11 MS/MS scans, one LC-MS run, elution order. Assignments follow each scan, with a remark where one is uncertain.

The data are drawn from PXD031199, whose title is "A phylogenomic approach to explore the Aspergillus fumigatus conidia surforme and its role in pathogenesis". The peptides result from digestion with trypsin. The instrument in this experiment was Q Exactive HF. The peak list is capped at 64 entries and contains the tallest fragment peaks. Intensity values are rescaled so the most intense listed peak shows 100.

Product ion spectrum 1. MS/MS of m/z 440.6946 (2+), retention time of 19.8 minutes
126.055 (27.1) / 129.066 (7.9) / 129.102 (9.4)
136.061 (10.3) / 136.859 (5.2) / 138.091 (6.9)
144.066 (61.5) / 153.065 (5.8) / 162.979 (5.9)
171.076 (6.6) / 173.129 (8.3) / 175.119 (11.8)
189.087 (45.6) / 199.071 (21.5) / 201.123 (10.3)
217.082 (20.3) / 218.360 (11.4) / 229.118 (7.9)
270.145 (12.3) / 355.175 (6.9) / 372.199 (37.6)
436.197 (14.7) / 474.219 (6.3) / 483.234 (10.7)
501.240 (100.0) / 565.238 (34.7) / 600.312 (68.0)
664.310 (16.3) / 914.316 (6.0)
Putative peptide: DTVENM[+15.9949]R (99%)
Calculated mass: 879.3756 Da
Bonds covered: 4 of 6
Peak assignments: 175.119 y1, 436.197 y3, 565.238 y4, 664.310 y5, 217.082 b2, 372.199 y3-CH4SO, 501.240 y4-CH4SO, 600.312 y5-CH4SO, 199.071 b2-H2O, 189.087 a2

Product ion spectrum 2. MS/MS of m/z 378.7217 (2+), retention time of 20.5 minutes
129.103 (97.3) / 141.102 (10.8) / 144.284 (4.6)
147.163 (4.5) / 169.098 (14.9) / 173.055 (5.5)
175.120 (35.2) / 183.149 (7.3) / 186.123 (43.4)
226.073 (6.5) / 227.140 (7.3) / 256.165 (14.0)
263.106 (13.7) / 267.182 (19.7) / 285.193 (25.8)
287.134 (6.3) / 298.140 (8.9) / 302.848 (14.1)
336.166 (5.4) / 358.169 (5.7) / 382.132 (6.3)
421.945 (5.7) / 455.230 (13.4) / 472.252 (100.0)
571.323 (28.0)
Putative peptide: GKVPAER (95%)
Calculated mass: 755.4290 Da
Bonds covered: 4 of 6
Peak assignments: 175.120 y1, 472.252 y4, 571.323 y5, 186.123 b2, 285.193 b3, 227.140 b5^2, 287.134 y2-NH3, 358.169 y3-NH3, 455.230 y4-NH3, 169.098 b2-NH3, 267.182 b3-H2O, 298.140 PAE internal

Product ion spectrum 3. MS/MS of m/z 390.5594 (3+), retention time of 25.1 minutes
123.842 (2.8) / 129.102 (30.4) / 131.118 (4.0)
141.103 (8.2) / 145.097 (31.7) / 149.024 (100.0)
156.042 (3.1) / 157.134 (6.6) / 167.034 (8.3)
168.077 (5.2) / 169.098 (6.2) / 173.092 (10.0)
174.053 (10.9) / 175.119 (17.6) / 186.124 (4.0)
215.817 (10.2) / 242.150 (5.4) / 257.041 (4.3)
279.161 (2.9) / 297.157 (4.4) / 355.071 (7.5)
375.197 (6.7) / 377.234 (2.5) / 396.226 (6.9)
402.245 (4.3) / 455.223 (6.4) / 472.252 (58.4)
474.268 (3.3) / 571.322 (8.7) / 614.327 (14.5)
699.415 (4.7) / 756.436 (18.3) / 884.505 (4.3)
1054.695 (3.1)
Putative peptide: TAIQGKVPAER (99%)
Calculated mass: 1168.6564 Da
Bonds covered: 8 of 10
Peak assignments: 175.119 y1, 375.197 y3, 472.252 y4, 571.322 y5, 699.415 y6, 756.436 y7, 884.505 y8, 173.092 b2, 455.223 y4-NH3, 396.226 b4-H2O, 145.097 a2, 141.103 PA-CO internal, 169.098 PA internal, 186.124 GK internal, 242.150 IQ internal

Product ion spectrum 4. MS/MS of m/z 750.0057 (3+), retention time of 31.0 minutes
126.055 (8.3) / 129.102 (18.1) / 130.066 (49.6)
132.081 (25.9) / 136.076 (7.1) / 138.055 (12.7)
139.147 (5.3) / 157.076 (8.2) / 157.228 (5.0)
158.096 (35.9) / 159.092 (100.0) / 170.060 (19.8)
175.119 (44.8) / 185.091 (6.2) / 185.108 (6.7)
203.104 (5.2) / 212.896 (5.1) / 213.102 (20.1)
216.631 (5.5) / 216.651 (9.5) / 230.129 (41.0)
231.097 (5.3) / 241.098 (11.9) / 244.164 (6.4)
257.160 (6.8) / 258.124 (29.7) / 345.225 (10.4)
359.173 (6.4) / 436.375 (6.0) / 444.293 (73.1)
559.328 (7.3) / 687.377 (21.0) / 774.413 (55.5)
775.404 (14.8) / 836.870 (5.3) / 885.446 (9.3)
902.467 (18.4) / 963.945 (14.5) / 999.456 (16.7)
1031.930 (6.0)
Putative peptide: WATEDSDRM[+15.9949]THQSGADVAVR (90%)
Calculated mass: 2246.9975 Da
Bonds covered: 8 of 19
Peak assignments: 175.119 y1, 345.225 y3, 444.293 y4, 687.377 y7, 774.413 y8, 902.467 y9, 258.124 b2, 359.173 b3, 257.160 y2-NH3, 885.446 y9-NH3, 230.129 a2, 203.104 TE-CO internal, 231.097 TE internal, 159.092 imm(W)

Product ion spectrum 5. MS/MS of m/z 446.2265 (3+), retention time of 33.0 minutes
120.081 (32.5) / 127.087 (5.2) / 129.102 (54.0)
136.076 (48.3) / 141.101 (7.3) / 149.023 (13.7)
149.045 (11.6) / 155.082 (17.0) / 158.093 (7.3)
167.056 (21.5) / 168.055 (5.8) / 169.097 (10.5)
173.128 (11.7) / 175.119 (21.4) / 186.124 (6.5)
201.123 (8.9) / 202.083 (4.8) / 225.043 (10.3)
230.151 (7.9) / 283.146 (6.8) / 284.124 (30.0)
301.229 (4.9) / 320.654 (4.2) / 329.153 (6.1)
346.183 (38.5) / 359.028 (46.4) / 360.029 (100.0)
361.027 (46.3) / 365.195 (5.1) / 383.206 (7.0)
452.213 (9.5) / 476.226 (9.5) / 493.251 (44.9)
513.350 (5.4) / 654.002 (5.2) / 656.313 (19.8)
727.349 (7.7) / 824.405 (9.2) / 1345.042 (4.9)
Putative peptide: TKPGEPAYFGNR (98%)
Calculated mass: 1335.6571 Da
Bonds covered: 7 of 11
Peak assignments: 175.119 y1, 346.183 y3, 493.251 y4, 656.313 y5, 727.349 y6, 824.405 y7, 230.151 b2, 158.093 y1-NH3, 329.153 y3-NH3, 476.226 y4-NH3, 284.124 PGE internal, 452.213 PGEPA internal, 120.081 imm(F), 136.076 imm(Y)

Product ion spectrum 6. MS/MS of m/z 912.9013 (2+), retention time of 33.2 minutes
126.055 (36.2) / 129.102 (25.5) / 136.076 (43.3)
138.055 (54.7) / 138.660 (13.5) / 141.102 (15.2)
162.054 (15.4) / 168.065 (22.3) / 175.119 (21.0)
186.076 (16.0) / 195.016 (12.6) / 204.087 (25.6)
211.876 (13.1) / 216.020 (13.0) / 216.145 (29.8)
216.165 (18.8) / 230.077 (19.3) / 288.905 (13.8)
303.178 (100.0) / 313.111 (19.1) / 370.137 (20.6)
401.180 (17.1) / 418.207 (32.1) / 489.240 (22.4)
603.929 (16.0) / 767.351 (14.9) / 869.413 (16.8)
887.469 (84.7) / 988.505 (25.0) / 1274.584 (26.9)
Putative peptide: DNTGYGNDTPSTLAN[+0.9840]GAR (90%)
Calculated mass: 1823.7922 Da
Bonds covered: 8 of 17
Peak assignments: 175.119 y1, 303.178 y3, 418.207 y4, 489.240 y5, 887.469 y9, 988.505 y10, 1274.584 y13, 230.077 b2, 401.180 y4-NH3, 313.111 b3-H2O, 370.137 b4-H2O, 136.076 imm(Y)

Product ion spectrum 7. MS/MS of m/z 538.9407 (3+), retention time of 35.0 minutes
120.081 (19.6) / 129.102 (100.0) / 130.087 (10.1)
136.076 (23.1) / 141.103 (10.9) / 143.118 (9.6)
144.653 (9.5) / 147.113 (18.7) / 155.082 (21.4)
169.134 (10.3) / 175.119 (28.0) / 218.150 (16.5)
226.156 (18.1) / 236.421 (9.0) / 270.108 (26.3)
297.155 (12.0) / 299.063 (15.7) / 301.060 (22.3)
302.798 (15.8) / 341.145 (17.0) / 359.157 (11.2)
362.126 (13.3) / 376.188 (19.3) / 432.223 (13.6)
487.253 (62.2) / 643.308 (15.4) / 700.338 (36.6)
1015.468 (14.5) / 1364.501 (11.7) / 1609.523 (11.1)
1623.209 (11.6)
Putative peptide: GRQATEGLSDIPGDAK (90%)
Calculated mass: 1613.8009 Da
Bonds covered: 6 of 15
Peak assignments: 147.113 y1, 218.150 y2, 487.253 y5, 643.308 b6, 700.338 b7, 1015.468 b10, 129.102 y1-H2O, 130.087 y1-NH3, 270.108 PGD internal, 341.145 PGDA internal, 359.157 ATEG internal

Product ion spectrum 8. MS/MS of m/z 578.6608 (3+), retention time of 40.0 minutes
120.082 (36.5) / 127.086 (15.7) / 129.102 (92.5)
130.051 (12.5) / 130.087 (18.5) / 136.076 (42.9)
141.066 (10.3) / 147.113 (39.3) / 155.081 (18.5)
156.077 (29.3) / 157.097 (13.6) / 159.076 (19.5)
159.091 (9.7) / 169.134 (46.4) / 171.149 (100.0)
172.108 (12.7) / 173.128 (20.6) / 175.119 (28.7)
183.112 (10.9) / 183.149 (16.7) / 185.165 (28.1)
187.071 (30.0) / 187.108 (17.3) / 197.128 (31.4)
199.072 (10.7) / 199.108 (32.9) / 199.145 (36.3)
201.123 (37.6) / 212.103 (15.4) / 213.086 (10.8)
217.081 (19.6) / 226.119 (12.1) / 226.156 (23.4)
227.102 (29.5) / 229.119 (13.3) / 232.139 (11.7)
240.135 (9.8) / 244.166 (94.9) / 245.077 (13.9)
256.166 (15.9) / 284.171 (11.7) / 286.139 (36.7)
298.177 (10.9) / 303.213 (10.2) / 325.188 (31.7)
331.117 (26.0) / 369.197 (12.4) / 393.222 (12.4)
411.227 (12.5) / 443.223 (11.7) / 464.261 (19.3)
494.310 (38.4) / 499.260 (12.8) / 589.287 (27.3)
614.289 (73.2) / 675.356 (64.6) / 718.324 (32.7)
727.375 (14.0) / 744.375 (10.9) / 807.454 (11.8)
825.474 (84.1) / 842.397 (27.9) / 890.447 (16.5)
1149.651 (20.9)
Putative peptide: VVGEVTPVQPPHPLHK (90%)
Calculated mass: 1732.9624 Da
Bonds covered: 7 of 15
Peak assignments: 147.113 y1, 284.171 y2, 494.310 y4, 825.474 y7, 1149.651 y10, 199.145 b2, 256.166 b3, 129.102 y1-H2O, 130.087 y1-NH3, 171.149 a2, 286.139 VGE internal, 298.177 VTP internal, 325.188 PVQ internal

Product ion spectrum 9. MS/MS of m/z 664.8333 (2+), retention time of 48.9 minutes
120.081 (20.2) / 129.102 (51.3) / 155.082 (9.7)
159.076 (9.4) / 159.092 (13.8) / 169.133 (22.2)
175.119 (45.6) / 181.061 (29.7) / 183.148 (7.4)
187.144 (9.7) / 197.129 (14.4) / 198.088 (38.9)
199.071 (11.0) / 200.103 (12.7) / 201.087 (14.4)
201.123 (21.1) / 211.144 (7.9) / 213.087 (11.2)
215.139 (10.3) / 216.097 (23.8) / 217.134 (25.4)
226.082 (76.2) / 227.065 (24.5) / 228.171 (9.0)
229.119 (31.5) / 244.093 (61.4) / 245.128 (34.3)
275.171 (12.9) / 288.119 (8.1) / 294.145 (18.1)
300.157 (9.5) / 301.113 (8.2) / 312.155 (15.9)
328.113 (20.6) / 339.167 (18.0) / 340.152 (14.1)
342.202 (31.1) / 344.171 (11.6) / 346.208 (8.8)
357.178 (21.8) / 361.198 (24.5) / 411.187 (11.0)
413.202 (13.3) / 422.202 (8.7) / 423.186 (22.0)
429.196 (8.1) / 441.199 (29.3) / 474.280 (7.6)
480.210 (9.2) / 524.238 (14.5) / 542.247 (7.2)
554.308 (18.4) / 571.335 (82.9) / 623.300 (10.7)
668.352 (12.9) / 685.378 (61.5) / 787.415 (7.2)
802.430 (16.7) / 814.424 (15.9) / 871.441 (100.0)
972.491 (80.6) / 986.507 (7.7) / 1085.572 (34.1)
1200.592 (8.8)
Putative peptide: QDLTGENPLWR (99%)
Calculated mass: 1327.6521 Da
Bonds covered: 10 of 10
Peak assignments: 175.119 y1, 361.198 y2, 474.280 y3, 571.335 y4, 685.378 y5, 814.424 y6, 871.441 y7, 972.491 y8, 1085.572 y9, 1200.592 y10, 244.093 b2, 357.178 b3, 344.171 y2-NH3, 554.308 y4-NH3, 668.352 y5-NH3, 226.082 b2-H2O, 227.065 b2-NH3, 339.167 b3-H2O, 340.152 b3-NH3, 441.199 b4-NH3, 216.097 a2, 159.076 TG internal, 183.148 PL-CO internal, 187.144 LT-CO internal, 197.129 LT-H2O internal, 201.123 DL-CO internal, 211.144 PL internal, 215.139 LT internal, 229.119 DL internal, 288.119 TGE internal, 301.113 GEN internal, 159.092 imm(W)

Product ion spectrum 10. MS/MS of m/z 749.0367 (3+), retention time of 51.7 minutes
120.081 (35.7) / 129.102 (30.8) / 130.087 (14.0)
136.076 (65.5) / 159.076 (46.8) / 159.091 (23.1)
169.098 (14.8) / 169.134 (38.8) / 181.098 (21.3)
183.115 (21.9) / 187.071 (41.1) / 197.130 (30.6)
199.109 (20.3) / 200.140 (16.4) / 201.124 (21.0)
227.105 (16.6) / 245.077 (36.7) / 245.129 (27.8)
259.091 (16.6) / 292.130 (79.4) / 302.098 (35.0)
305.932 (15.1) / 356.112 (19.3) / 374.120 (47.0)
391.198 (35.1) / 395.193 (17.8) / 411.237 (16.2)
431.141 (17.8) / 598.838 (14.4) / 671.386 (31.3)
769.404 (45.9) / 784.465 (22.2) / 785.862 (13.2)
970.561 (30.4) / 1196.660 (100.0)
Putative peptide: DADEEVYQVPESVLPRVDGK (90%)
Calculated mass: 2244.0910 Da
Bonds covered: 7 of 19
Peak assignments: 671.386 y6, 784.465 y7, 970.561 y9, 1196.660 y11, 598.838 y11^2, 187.071 b2, 302.098 b3, 431.141 b4, 129.102 y1-H2O, 130.087 y1-NH3, 159.076 a2, 374.120 DEE internal, 391.198 VYQ internal, 136.076 imm(Y)

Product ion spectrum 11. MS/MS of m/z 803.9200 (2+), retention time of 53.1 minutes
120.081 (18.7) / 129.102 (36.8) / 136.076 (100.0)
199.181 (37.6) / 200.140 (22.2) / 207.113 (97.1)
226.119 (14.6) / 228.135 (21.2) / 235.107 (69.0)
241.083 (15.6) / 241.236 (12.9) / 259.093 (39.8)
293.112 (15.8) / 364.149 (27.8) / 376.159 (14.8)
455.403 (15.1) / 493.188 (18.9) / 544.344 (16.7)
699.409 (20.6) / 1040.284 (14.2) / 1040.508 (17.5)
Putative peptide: AYEEIGLDTAKINLG (80%)
Peak assignments: 544.344 y5, 235.107 b2, 364.149 b3, 493.188 b4, 699.409 y7-NH3, 207.113 a2, 200.140 AK internal, 228.135 IN internal, 241.083 EE-H2O internal, 259.093 EE internal, 293.112 YE internal, 136.076 imm(Y)